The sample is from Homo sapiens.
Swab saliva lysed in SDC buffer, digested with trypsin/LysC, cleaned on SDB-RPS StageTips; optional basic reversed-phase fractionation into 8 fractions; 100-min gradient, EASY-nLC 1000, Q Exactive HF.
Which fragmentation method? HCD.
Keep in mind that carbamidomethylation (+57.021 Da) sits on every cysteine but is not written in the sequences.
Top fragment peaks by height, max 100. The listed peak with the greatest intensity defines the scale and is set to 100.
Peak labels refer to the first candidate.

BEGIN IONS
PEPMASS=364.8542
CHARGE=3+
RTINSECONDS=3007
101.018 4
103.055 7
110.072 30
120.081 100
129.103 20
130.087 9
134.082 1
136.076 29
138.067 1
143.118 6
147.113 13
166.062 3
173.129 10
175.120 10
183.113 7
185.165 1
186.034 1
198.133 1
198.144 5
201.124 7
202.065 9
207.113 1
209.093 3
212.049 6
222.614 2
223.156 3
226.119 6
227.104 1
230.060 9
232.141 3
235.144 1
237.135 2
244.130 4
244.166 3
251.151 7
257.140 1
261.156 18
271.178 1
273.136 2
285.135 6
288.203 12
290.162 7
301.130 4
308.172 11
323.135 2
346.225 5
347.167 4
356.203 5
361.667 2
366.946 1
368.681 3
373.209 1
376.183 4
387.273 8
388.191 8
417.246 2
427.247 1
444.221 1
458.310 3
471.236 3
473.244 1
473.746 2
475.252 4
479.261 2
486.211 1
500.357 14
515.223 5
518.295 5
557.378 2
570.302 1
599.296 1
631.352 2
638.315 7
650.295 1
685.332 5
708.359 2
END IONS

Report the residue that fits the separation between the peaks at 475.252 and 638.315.
Measured gap 163.063 versus residue mass 163.063: a match to tyrosine (Y).

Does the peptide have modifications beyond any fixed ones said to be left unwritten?
No, none to report.

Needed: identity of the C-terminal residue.
It is lysine (K).

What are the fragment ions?
147.113	y1 +K
261.156	y2 +N
376.183	y3 +D
475.252	y4 +V
638.315	y5 +Y
388.191	y6^2+ +H
473.244	y8^2+ +GL
129.103	y1-18
130.087	y1-17
244.130	y2-17
223.156	internal LH-28
251.151	internal LH
273.136	internal HY-28
301.130	internal HY
308.172	internal GLH
471.236	internal GLHY
515.223	internal HYVD
110.072	immonium H
120.081	immonium F
136.076	immonium Y

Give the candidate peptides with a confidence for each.
FGLHYVDNK
Certainty: high

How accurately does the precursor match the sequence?
Theoretical m/z = 364.8539, thus error = +0.7 ppm.